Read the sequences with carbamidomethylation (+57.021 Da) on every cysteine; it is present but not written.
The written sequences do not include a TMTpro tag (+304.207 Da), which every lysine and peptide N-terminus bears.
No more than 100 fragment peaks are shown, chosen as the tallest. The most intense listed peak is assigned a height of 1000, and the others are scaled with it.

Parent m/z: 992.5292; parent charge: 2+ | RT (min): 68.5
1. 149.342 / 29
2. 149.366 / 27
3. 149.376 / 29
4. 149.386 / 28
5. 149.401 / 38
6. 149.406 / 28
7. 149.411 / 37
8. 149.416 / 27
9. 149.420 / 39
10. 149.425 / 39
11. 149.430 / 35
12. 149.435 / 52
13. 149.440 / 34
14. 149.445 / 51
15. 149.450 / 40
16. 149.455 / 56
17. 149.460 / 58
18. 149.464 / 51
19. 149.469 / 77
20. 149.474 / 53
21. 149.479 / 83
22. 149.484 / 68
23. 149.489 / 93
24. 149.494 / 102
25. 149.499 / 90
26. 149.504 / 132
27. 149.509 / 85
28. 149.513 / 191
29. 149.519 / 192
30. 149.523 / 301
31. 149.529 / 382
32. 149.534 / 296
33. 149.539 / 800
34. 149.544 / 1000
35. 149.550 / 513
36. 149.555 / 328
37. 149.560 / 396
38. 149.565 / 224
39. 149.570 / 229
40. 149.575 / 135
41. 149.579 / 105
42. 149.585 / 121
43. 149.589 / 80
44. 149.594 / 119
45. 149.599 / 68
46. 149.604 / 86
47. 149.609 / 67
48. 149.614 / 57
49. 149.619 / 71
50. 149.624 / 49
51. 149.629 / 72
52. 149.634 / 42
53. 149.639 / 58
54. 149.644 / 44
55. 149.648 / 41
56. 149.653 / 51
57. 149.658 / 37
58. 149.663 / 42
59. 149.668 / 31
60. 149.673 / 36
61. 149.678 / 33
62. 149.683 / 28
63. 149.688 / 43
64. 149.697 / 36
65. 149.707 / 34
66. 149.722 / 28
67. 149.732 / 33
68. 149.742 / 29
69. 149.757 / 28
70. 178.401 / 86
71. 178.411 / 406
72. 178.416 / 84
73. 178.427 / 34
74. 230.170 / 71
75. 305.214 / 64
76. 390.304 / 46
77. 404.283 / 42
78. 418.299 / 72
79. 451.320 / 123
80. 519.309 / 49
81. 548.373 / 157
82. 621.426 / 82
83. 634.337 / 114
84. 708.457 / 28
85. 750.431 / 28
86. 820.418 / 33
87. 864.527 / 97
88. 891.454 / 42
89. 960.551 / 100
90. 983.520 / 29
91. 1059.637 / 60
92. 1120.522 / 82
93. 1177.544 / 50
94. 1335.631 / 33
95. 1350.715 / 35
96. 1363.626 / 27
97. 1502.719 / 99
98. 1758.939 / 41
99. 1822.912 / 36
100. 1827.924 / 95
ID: VDDWANDGWGLK
How sure: 80%
Neutral mass: 1983.044 Da
Interpreted peaks: 451.320 = y1, 621.426 = y3, 864.527 = y5, 1350.715 = y9, 404.283 = b1, 519.309 = b2, 634.337 = b3, 820.418 = b4, 891.454 = b5, 1120.522 = b7, 1177.544 = b8, 1363.626 = b9, 1335.631 = a9, 983.520 = parent-H2O²⁺, 305.214 = intact tag

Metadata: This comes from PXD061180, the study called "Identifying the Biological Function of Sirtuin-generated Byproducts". This sample is of Homo sapiens origin. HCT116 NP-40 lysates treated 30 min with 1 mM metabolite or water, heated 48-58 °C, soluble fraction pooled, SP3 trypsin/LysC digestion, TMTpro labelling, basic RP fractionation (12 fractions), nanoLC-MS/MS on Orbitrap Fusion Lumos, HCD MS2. Conditions of this sample: strain: HCT116; material: cell lysate; extract: soluble fraction after 48-58 °C heat gradient; multiplexed treatments: water control, O-acetyl-ADP-ribose, ADP-ribose, nicotinamide, NAD, AMP (1 mM each). enzyme=trypsin. The peptide ions were fragmented by HCD; the mass spectrometer was Orbitrap Fusion Lumos.